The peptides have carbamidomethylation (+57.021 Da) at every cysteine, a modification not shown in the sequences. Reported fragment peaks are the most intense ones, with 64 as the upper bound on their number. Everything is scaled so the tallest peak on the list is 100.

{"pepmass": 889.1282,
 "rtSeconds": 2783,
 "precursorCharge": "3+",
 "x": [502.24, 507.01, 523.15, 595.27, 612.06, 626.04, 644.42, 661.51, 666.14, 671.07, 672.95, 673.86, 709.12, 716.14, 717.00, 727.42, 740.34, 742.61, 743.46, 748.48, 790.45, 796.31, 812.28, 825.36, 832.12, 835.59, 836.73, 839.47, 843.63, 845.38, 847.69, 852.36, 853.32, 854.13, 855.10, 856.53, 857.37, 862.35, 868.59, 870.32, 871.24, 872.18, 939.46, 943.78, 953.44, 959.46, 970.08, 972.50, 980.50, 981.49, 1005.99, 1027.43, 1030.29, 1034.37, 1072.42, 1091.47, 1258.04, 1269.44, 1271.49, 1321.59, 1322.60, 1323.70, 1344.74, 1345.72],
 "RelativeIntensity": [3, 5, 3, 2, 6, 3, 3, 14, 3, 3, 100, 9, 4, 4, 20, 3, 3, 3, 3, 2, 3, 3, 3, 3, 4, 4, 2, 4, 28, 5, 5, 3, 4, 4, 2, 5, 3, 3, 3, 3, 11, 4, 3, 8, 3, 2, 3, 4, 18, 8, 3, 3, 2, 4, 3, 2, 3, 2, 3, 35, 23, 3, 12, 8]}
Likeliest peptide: KVEVEAAPEPEAAPPAVPAAEPEAPAK
Probability: 0.90
Matched intensity: 56% | Bonds covered: 5 of 26 | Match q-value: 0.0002 | Neutral mass: 2664.363 Da | Order not shown by the fragments: K1-A7, P8-E9, P10-A13, P14-V17, P18-A19, A20-K27
Peak identities: b13++ at 661.51; y14++ at 672.95; b7+ at 727.42; y8+ at 812.28; b17++ at 843.63; b9+ at 953.44; y20++ at 970.08; y10+ at 980.50; y10+ isotope at 981.49; b13+ at 1321.59; b13+ isotope at 1322.60; y14+ at 1344.74; y14+ isotope at 1345.72

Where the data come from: Proteins were cut into peptides with trypsin. Peptide fragmentation: CID. Low-resolution MS/MS; allow 0.5 m/z on fragment masses.